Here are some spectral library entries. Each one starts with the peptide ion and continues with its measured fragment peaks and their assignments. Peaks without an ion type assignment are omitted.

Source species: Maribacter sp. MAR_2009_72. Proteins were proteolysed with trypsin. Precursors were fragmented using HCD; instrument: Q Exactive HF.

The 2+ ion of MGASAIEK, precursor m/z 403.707
60.045 7 S immonium
84.045 8 E-H2O immonium
84.081 35 K-NH3 immonium
86.097 39 L/I immonium
104.053 100 M immonium
129.102 28 y1-H2O
130.086 9 y1-NH3
147.112 20 y1
161.075 5 a2
189.069 16 b2
258.144 11 y2-H2O
276.156 9 y2
287.134 9 int. GASA
389.239 6 y3
547.306 9 y5
618.345 7 y6
675.365 17 y7
Confidence: 99%